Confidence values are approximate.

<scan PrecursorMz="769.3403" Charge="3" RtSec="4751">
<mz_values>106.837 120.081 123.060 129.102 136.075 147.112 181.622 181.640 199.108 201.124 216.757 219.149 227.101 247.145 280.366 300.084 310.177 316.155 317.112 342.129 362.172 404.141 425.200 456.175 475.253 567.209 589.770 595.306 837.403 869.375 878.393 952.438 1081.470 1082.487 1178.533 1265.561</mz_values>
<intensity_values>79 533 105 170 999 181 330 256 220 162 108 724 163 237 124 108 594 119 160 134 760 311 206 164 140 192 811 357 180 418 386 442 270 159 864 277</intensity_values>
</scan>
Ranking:
1) FVDISSNDYSPEDNQGLDYK 99%
Chemical formula: C100H144N24O39; Calculated mass: 2305.0023 Da; Mass error: -1.4 ppm; Backbone bonds with an ion: 13 of 19; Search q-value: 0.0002; Precursor neutral mass: 2304.999 Da; Order not shown by the fragments: F1-V2, S5-D8, N14-Q15, G16-L17
Peak identities:
Imm-Y	136.075
y10	1178.533
y10++	589.770
b3	362.172
a2	219.149
y2	310.177
Imm-F	120.081
y8	952.438
b8	878.393
y5	595.306
SSND internal	404.141
y11	1265.561
y9	1081.470
b2	247.145
PE-CO internal	199.108
y3	425.200
y1	147.112
y7	837.403
y1-H2O	129.102
PEDN internal	456.175
PE internal	227.101
IS internal	201.124
b4	475.253
PED internal	342.129

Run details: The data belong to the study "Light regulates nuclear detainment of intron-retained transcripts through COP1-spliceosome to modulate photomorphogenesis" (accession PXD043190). Sampled organism(s): Arabidopsis thaliana. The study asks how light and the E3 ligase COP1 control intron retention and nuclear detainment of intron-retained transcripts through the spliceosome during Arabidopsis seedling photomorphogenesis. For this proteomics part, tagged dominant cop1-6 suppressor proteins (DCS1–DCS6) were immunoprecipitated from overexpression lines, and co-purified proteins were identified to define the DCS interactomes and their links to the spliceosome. The sample: genotype: DCS3 overexpression (HA tag); treatment: immunoprecipitation bait DCS3 (HA tag). The digestion used trypsin. Tandem mass spectra were obtained on Orbitrap Fusion by means of HCD fragmentation.